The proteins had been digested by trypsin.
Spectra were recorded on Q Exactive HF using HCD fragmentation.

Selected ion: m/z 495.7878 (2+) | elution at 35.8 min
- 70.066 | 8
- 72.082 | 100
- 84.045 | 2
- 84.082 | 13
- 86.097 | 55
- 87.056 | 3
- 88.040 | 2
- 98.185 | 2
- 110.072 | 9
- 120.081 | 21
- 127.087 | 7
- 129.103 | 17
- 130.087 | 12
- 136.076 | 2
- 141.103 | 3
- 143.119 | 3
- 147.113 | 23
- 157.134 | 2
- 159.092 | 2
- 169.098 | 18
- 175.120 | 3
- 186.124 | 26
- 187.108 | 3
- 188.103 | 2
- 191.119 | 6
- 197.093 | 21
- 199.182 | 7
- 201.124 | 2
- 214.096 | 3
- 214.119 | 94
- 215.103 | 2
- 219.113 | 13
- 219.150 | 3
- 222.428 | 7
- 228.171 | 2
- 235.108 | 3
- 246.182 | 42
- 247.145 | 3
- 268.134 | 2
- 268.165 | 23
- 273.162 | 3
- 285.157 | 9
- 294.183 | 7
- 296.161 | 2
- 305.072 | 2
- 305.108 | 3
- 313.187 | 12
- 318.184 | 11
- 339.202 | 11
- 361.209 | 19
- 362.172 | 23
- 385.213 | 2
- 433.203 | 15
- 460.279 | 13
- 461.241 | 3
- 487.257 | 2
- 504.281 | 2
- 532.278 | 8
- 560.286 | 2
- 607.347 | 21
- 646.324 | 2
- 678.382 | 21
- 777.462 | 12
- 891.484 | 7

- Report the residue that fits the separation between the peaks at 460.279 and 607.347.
  Subtraction gives 147.068, which matches the residue mass of phenylalanine (F) (147.068).

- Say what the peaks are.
  147.113,y1 +K
246.182,y2 +V
361.209,y3 +D
460.279,y4 +V
607.347,y5 +F
678.382,y6 +A
214.119,b2 +VN
313.187,b3 +V
129.103,y1-H2O
130.087,y1-NH3
228.171,y2-H2O
197.093,b2-NH3
296.161,b3-NH3
186.124,a2
187.108,internal VD-CO
191.119,internal AF-CO
215.103,internal VD
219.113,internal AF
219.150,internal FV-CO
247.145,internal FV
285.157,internal NVA
318.184,internal VAF
362.172,internal FVD
461.241,internal FVDV
72.082,V immonium
84.082,K-NH3 immonium
87.056,N immonium
88.040,D immonium
120.081,F immonium

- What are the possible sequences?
  VNVAFVDVK
Match confidence: 0.99

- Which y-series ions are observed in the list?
  y1, y2, y3, y4, y5 and y6.

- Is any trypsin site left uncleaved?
  No missed cleavages.